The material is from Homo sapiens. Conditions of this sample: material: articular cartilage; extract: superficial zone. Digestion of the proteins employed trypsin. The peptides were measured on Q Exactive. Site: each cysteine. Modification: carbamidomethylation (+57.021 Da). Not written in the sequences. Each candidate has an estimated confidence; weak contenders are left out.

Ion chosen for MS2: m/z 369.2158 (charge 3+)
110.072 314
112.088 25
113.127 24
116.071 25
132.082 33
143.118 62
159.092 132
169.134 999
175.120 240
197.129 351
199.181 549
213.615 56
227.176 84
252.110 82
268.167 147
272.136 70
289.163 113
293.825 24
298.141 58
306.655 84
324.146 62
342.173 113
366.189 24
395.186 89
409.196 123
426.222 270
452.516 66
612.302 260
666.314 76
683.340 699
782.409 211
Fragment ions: 175.120 y1 +R | 289.163 y2 +N | 426.222 y3 +H | 213.615 y3^2+ | 612.302 y4 +W | 306.655 y4^2+ | 683.340 y5 +A | 342.173 y5^2+ | 782.409 y6 +V | 293.825 y7^3+ +P | 227.176 b2 +IL | 272.136 y2-17 | 409.196 y3-17 | 298.141 y4-17^2+ | 666.314 y5-17 | 199.181 a2 | 169.134 int PV-28 | 197.129 int PV | 252.110 int HN | 268.167 int PVA | 324.146 int WH | 395.186 int AWH | 110.072 H immonium | 112.088 R-17 immonium | 159.092 W immonium
Top hit: ILPVAWHNR (confident, 99%)
Elemental formula: C52H80N16O11; Matched intensity: 96%; Bond coverage: 7 of 8; Protein match: Lactadherin (MFGE8, Q08431); Taxon: Homo sapiens